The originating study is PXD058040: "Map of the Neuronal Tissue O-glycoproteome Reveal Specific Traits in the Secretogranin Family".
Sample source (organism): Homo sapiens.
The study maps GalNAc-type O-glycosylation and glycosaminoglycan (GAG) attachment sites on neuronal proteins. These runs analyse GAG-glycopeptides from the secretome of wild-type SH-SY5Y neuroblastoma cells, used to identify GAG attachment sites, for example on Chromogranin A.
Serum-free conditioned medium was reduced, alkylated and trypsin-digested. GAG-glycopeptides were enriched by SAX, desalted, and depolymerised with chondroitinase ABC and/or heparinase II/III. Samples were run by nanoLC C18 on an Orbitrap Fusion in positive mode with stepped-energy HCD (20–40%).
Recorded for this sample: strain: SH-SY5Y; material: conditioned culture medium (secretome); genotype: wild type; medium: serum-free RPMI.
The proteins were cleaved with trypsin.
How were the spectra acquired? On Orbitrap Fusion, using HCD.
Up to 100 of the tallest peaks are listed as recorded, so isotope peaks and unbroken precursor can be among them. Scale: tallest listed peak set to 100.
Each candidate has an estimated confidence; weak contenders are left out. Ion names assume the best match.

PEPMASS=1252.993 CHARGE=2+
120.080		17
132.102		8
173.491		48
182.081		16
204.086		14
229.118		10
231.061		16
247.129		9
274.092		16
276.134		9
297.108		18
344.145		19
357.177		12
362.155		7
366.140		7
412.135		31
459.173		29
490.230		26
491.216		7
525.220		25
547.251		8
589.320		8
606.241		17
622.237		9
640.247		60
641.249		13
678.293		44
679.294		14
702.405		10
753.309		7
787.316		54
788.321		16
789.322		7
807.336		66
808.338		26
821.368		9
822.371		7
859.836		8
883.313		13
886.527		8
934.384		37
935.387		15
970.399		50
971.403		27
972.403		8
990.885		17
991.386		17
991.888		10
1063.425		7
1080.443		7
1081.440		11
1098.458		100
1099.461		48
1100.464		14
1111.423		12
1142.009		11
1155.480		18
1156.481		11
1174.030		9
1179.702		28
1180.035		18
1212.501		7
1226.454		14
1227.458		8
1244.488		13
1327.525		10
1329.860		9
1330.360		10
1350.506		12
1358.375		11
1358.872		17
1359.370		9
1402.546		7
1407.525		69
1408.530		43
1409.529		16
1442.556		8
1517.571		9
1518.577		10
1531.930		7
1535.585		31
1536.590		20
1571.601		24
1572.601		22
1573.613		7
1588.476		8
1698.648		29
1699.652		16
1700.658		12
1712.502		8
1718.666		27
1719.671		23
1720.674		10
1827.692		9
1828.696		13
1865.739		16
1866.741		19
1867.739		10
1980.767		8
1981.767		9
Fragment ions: 182.081 [y1], 297.108 [y2], 412.135 [y3], 525.220 [y4], 640.247 [y5], 787.316 [y6], 934.384 [y7], 1063.425 [y8], 1350.506 [y11], 1407.525 [y12], 1535.585 [y13], 1698.648 [y14], 1827.692 [y15], 490.230 [b4], 547.251 [b5], 678.293 [b6], 807.336 [b7], 970.399 [b8], 1098.458 [b9], 1155.480 [b10], 1212.501 [b11], 1327.525 [b12], 1442.556 [b13], 1571.601 [b14], 1718.666 [b15], 1865.739 [b16], 1980.767 [b17], 622.237 [y5-H2O], 1517.571 [y13-H2O], 1080.443 [b9-H2O], 1081.440 [b9-NH3], 1244.488 [parent-NH3++], 229.118 [DL internal], 231.061 [DD internal], 276.134 [FQ internal], 344.145 [DLD internal], 459.173 [DLDD internal], 491.216 [FDLD internal], 120.080 [F immonium], 641.249 [y5 iso1], 679.294 [b6 iso1], 788.321 [y6 iso1], 789.322 [y6 iso2], 808.338 [b7 iso1], 935.387 [y7 iso1], 971.403 [b8 iso1], 972.403 [b8 iso2], 1099.461 [b9 iso1], 1100.464 [b9 iso2], 1156.481 [b10 iso1], 1408.530 [y12 iso1], 1409.529 [y12 iso2], 1518.577 [y13-H2O iso1], 1536.590 [y13 iso1], 1572.601 [b14 iso1], 1573.613 [b14 iso2], 1699.652 [y14 iso1], 1700.658 [y14 iso2], 1719.671 [b15 iso1], 1720.674 [b15 iso2], 1828.696 [y15 iso1], 1866.741 [b16 iso1], 1867.739 [b16 iso2], 1981.767 [b17 iso1]
Best match: VDFQGMEYQGGDDEFFDLDDY
How sure: 99%
Mods: none; Monoisotopic mass: 2503.9638 Da; Cleavages seen: 17 of 20; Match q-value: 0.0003; Source protein: Eukaryotic peptide chain release factor subunit 1 (ETF1, P62495); Species: Homo sapiens